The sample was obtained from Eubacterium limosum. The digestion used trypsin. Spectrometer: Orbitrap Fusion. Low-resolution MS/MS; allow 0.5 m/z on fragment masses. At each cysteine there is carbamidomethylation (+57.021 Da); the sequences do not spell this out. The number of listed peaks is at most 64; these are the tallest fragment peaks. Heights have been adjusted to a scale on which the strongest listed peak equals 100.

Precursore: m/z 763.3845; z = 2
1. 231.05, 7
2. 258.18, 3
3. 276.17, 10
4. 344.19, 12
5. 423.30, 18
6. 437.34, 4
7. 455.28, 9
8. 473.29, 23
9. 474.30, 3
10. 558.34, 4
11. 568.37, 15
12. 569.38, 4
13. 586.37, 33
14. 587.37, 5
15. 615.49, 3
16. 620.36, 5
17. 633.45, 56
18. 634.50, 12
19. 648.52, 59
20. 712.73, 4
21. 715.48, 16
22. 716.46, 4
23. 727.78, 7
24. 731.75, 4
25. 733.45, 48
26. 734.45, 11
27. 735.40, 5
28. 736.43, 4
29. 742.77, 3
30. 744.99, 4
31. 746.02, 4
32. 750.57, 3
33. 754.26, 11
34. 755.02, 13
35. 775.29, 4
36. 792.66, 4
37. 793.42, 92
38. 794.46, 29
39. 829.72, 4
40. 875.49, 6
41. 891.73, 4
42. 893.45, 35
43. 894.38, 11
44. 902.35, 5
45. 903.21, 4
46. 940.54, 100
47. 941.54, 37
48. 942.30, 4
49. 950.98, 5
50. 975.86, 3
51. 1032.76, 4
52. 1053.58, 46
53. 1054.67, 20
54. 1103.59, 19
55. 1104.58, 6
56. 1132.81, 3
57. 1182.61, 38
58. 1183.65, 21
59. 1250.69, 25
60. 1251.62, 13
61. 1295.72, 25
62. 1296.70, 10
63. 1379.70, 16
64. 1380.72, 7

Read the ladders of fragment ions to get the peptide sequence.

From precursor m/z 763.3845 and charge 2+, the neutral mass comes to 1524.754 Da.

y series | from C-terminus | start H2O + H+ (19.018):
y2 276.17: +257.15 = possibly A + W, or C(+57.02) + P, or E + K/Q, or R + T
y3 423.30: +147.13 = F
y5 633.45: +210.15 = possibly L/I + P
y6 793.42: +159.97 = C(+57.02)
y7 940.54: +147.12 = F
y8 1053.58: +113.04 = L/I
y9 1182.61: +129.03 = E
y10 1295.72: +113.11 = L/I
Beyond the last y ion, up to the whole peptide (MH+): 230.04 = possibly D + D, or E + T, or M + V

In the b series, reading runs from the N-terminus and begins at a proton (1.007):
b2 231.05: +230.04 = possibly D + D, or E + T, or M + V
b3 344.19: +113.14 = L/I
b4 473.29: +129.10 = E
b5 586.37: +113.08 = L/I
b6 733.45: +147.08 = F
b7 893.45: +160.00 = C(+57.02)
b9 1103.59: +210.14 = possibly L/I + P
b10 1250.69: +147.10 = F
b11 1379.70: +129.01 = E
From the last b ion up to MH+ less water: 128.05 = K/Q

Partial sequence: [230.04]LELFC[210.14]FE(K/Q). Leu and Ile weigh the same, so both are written L.

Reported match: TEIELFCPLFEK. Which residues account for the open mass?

TE weighs 230.090, for the gap of 230.04.
PL weighs 210.137, for the gap of 210.14.
The peptide's calculated mass is 1524.753 Da.

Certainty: confident, 99%
Assignments:
b2 231.05
y2-H2O 258.18
y2 276.17
b3 344.19
y3 423.30
b4-H2O 455.28
b4 473.29
b4 M+1 474.30
a5 558.34
b5-H2O 568.37
b5 586.37
b5 M+1 587.37
y5-H2O 615.49
y5 633.45
y5 M+1 634.50
y10++ 648.52
b6-H2O 715.48
b6-H2O M+1 716.46
b6 733.45
b6 M+1 734.45
precursor-H2O++ 754.26
y6 793.42
y6 M+1 794.46
b7-H2O 875.49
b7 893.45
b7 M+1 894.38
y7 940.54
y7 M+1 941.54
y8 1053.58
y8 M+1 1054.67
b9 1103.59
b9 M+1 1104.58
y9 1182.61
y9 M+1 1183.65
b10 1250.69
b10 M+1 1251.62
y10 1295.72
y10 M+1 1296.70
b11 1379.70
b11 M+1 1380.72